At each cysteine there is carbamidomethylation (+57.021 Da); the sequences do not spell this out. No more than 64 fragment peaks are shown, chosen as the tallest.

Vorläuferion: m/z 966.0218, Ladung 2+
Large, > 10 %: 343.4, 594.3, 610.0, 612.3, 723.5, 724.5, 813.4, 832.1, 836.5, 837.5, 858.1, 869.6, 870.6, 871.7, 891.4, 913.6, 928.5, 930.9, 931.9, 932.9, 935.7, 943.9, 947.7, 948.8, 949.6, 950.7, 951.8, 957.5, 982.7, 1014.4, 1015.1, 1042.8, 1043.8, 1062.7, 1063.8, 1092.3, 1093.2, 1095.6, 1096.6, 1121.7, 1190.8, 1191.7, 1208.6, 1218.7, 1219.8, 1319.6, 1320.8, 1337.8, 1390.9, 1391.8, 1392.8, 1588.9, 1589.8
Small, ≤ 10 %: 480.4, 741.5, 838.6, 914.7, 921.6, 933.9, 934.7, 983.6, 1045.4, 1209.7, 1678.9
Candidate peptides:
- AVQEIAEQLLLENHPAR | confident, 99%
Modified residues: none
Theoretical neutral mass: 1930.0272 Da
Error: +0.9 ppm
Cleavages seen: 11 of 16
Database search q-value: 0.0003
Protein match: Dystonin (Dst, Q91ZU6)
Location: 757-773
Species: Mus musculus
Observed mass: 1930.029 Da
Order taken from the database: V2-I5, P15-R17
Annotated peaks: 343.4 -> y3 +PAR, 480.4 -> y4 +H, 723.5 -> y6 +EN, 836.5 -> y7 +L, 949.6 -> y8 +L, 1062.7 -> y9 +L, 1190.8 -> y10 +Q, 1390.9 -> y12 +AE, 930.9 -> y16(2+), 612.3 -> b6, 741.5 -> b7 +E, 869.6 -> b8 +Q, 982.7 -> b9 +L, 1095.6 -> b10 +L, 1337.8 -> b12 +LE, 1588.9 -> b14 +NH, 1191.7 -> b11-NH3, 1320.8 -> b12-NH3, 594.3 -> y5 or b6-H2O, 837.5 -> y7 13C, 950.7 -> y8 13C, 983.6 -> b9 13C, 1096.6 -> b10 13C, 1391.8 -> y12 13C, 1589.8 -> b14 13C

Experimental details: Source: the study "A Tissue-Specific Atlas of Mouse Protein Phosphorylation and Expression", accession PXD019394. The biological material was derived from Mus musculus. The sample: run type: fraction series; material: brain; extract: whole proteome, in-gel tryptic digest; fraction: 1. Digestion: trypsin. Fragmentation: CID; instrument: LTQ Orbitrap. The fragment scans are low resolution (about ±0.5 m/z).